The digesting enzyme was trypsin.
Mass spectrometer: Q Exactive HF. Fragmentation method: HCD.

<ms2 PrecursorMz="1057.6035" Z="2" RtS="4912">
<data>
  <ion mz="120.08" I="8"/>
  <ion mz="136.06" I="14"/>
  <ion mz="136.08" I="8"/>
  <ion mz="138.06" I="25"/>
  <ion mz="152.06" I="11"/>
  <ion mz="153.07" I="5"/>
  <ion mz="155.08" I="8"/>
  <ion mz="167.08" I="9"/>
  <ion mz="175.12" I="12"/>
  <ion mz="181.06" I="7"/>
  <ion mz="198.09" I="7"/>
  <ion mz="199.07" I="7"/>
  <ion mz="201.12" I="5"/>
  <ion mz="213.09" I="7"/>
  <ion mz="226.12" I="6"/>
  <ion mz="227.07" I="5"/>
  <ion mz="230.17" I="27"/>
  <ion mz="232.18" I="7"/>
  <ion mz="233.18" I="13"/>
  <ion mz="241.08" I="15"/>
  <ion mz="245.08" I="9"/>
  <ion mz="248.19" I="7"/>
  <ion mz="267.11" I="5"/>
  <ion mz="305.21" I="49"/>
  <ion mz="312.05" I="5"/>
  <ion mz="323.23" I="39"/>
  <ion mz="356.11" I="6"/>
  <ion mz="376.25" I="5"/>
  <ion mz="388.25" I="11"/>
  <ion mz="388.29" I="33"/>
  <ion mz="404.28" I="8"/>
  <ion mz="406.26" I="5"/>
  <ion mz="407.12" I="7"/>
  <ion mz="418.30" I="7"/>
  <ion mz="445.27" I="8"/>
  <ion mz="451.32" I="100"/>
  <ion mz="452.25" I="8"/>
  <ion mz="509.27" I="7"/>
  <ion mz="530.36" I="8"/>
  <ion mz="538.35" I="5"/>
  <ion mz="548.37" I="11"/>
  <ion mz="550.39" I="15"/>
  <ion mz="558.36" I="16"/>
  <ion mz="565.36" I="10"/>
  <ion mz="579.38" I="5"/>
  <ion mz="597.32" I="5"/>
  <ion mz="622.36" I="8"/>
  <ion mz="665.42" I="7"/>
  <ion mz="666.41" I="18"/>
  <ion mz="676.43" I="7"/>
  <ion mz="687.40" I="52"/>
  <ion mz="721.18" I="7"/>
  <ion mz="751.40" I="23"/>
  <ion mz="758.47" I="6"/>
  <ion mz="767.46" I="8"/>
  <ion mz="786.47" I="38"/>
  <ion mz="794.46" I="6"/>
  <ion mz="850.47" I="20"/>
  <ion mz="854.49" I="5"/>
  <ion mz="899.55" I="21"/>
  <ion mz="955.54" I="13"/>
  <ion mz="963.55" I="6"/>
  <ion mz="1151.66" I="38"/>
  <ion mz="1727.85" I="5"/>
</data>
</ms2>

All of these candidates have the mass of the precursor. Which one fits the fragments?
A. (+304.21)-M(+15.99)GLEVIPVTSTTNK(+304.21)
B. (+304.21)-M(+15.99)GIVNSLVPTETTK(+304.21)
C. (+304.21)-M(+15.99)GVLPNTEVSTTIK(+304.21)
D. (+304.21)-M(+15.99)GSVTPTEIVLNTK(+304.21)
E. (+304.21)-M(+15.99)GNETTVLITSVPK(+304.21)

(+304.21)-M(+15.99)GLEVIPVTSTTNK(+304.21), labeled A.

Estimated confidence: 99%
Explained peaks: 305.21 -> intact tag | 445.27 -> b2-CH4SO+ | 451.32 -> y1+ | 452.25 -> b1+ | 509.27 -> b2+ | 558.36 -> b3-CH4SO+ | 565.36 -> y2+ | 622.36 -> b3+ | 666.41 -> y3+ | 687.40 -> b4-CH4SO+ | 751.40 -> b4+ | 767.46 -> y4+ | 786.47 -> b5-CH4SO+ | 850.47 -> b5+ | 854.49 -> y5+ | 899.55 -> b6-CH4SO+ | 955.54 -> y6+ | 963.55 -> b6+ | 1151.66 -> y8+